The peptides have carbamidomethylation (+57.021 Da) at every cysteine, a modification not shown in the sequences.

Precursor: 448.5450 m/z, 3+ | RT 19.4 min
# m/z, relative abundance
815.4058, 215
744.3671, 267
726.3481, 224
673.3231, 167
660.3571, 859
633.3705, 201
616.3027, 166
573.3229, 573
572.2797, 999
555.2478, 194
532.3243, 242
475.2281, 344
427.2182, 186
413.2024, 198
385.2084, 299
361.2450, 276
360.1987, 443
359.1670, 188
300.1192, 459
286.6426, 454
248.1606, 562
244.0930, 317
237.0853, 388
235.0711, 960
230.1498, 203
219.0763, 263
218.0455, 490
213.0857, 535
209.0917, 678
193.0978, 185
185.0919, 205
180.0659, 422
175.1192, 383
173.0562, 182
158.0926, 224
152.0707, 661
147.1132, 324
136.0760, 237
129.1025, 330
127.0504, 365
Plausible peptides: {"GDAGDIAATPDNAR": 0.99}
PTMs: none | Precursor mass error: +1.4 ppm | Share of listed intensity explained: 30% | Cleavages seen: 9 of 13 | Protein match: glucan endo-1,3-beta-D-glucosidase (OLEA9_A056682, A0A8S0V5F8) | Species: Olea europaea | Neutral mass: 1342.613 Da | Order not shown by the fragments: G1-D2, G4-I6, N12-A13
Peaks accounted for: y1 at 175.1192; y3 at 360.1987; y4 at 475.2281; y5 at 572.2797; y5 2+ at 286.6426; y6 at 673.3231; y7 at 744.3671; y8 at 815.4058; b2 at 173.0562; b3 at 244.0930; y1-NH3 at 158.0926; y5-NH3 at 555.2478; y7-H2O at 726.3481

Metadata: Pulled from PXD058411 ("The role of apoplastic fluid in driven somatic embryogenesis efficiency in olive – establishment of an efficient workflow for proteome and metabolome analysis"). This one is from Olea europaea subsp. europaea. The sample: strain: cultivar Galega vulgar, embryogenic line; material: conditioned culture medium (secretome). Proteolytic enzyme: trypsin. The instrument in this experiment was Orbitrap Exploris 240.